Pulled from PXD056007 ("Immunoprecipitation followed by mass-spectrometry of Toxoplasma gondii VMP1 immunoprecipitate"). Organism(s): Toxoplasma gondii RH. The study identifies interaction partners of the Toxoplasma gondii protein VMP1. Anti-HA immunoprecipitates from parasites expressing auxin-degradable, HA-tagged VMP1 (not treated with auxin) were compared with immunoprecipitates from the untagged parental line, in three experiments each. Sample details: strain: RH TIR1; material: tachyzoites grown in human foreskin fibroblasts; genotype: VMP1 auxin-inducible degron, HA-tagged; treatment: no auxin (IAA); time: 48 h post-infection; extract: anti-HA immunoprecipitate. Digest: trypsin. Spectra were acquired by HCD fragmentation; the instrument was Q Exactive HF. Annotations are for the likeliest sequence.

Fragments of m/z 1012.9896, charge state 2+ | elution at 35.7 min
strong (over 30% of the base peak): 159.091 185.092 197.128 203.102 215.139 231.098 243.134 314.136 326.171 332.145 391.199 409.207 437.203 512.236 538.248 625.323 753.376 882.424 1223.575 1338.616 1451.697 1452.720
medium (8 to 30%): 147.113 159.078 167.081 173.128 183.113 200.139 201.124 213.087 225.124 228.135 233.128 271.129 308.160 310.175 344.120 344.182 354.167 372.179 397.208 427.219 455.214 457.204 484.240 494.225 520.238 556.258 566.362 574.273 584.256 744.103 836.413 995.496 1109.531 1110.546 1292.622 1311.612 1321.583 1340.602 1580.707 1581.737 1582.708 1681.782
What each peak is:
| m/z | ion |
|---|---|
| 147.113 | y1 |
| 310.175 | y2 |
| 397.208 | y3 |
| 512.236 | y4 |
| 625.323 | y5 |
| 753.376 | y6 |
| 882.424 | y7 |
| 995.496 | y8 |
| 1109.531 | y9 |
| 1223.575 | y10 |
| 1338.616 | y11 |
| 1451.697 | y12 |
| 1681.782 | y14 |
| 243.134 | b2 |
| 344.182 | b3 |
| 574.273 | b5 |
| 494.225 | y4-H2O |
| 1321.583 | y11-NH3 |
| 225.124 | b2-H2O |
| 326.171 | b3-H2O |
| 427.219 | b4-H2O |
| 556.258 | b5-H2O |
| 215.139 | a2 |
| 185.092 | internal-TT-H2O |
| 200.139 | internal-NI-CO |
| 203.102 | internal-TT |
| 213.087 | internal-TE-H2O |
| 228.135 | internal-NI |
| 231.098 | internal-TE |
| 314.136 | internal-TTE-H2O |
| 332.145 | internal-TTE |
| 344.120 | internal-DNN |
| 457.204 | internal-IDNN |
Call: ELTTEIDNNIEQIS[Formyl]SYK
Posterior probability: 85%
Not ruled out: none
Error: +3.0 ppm
Bond coverage: 14 of 16
Species: Homo sapiens
Measured neutral mass: 2023.965 Da
Residues the ladder does not order: E1-L2, T4-E5